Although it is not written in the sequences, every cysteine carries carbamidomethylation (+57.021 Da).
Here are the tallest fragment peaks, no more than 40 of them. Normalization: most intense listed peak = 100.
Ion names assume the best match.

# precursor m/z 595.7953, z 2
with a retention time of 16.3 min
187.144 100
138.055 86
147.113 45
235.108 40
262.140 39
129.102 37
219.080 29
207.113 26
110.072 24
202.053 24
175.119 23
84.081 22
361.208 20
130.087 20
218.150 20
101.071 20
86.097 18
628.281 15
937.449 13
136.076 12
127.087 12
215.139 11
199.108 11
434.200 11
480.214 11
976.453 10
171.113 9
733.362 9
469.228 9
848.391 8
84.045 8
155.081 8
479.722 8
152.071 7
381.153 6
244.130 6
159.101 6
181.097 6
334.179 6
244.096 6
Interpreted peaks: 147.113 -> y1, 218.150 -> y2, 733.362 -> y6, 848.391 -> y7, 976.453 -> y8, 215.139 -> b2, 129.102 -> y1-H2O, 130.087 -> y1-NH3, 479.722 -> y8-H2O++, 480.214 -> y8-NH3++, 187.144 -> a2, 84.045 -> imm. Q-NH3, 84.081 -> imm. K-NH3, 86.097 -> imm. L/I, 101.071 -> imm. Q, 110.072 -> imm. H, 136.076 -> imm. Y
What it could be:
1. TIQDH[Oxidation]QAYAK (confidence 70%)

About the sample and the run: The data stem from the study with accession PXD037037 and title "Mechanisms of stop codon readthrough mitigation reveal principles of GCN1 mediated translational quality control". Species in the dataset: Caenorhabditis elegans and Homo sapiens. The digesting enzyme was trypsin. MS instrument: Q Exactive HF | fragmentation: HCD.